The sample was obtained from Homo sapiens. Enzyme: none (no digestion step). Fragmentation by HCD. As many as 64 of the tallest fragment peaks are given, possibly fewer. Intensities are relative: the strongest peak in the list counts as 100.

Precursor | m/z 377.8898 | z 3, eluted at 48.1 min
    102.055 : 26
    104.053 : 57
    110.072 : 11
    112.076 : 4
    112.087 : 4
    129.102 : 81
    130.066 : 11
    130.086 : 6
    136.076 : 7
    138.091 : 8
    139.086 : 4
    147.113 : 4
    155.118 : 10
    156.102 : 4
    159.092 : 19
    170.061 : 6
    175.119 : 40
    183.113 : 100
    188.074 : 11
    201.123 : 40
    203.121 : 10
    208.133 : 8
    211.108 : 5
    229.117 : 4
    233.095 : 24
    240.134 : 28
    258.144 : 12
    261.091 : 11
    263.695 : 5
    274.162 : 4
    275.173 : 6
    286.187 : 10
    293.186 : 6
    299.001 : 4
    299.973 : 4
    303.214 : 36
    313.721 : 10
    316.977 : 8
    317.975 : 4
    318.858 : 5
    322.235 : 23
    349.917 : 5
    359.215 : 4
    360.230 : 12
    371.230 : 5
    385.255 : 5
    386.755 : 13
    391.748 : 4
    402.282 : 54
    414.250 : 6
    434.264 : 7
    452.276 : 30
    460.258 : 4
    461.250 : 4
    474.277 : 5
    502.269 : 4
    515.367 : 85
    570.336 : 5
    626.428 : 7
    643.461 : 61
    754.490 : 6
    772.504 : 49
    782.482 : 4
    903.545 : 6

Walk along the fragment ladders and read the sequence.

Precursor record: m/z 377.8898 | charge 3+ | neutral mass 1130.648 Da.

y series, read from the C-terminus, beginning at water plus a proton (19.018):
y1 175.119: +156.101 = R
y2 303.214: +128.095 = K
y3 402.282: +99.068 = V
y4 515.367: +113.085 = L/I
y5 643.461: +128.094 = K
y6 772.504: +129.043 = E
y7 903.545: +131.041 = M
Last y ion to whole peptide (MH+): 228.11 = a gap, perhaps D + L/I, or E + V, or M + P

So far the sequence reads {228.11}MEKLVKR, with masses in place of the unread parts. Read L as L or I.

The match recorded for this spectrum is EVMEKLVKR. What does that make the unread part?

EV accounts for the 228.11 gap (calc. 228.111).
The peptide's calculated mass is 1130.648 Da.

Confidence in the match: 0.99
Ions assigned: 102.06 = a1; 104.05 = imm. M; 112.09 = imm. R-NH3; 175.12 = y1; 201.12 = a2; 211.11 = b2-H2O; 229.12 = b2; 233.10 = internal ME-CO; 240.13 = internal EK-H2O; 258.14 = internal EK; 261.09 = internal ME; 286.19 = y2-NH3; 303.21 = y2; 313.72 = y5-NH3++; 322.24 = y5++; 371.23 = internal EKL; 385.26 = y3-NH3; 386.76 = y6++; 402.28 = y3; 452.28 = y7++; 502.27 = internal MEKL; 515.37 = y4; 643.46 = y5; 754.49 = y6-H2O; 772.50 = y6; 903.55 = y7